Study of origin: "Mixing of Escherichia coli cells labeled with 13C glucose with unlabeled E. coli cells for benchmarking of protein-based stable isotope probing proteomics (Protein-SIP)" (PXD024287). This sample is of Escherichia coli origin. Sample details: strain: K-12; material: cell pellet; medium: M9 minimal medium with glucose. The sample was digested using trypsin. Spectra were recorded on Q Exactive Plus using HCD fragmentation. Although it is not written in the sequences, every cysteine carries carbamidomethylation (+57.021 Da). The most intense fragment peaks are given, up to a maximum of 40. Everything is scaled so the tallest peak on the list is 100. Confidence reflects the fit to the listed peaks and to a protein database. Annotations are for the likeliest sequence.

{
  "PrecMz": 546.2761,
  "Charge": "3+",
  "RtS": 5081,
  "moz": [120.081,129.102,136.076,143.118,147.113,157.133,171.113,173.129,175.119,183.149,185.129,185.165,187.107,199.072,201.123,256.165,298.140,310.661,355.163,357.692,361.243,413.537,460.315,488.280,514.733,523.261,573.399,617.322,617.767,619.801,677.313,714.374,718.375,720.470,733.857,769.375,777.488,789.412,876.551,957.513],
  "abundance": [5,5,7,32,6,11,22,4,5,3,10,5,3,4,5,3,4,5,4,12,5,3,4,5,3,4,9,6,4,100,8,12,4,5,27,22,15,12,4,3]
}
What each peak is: nothing assigned
Possible peptides: unidentified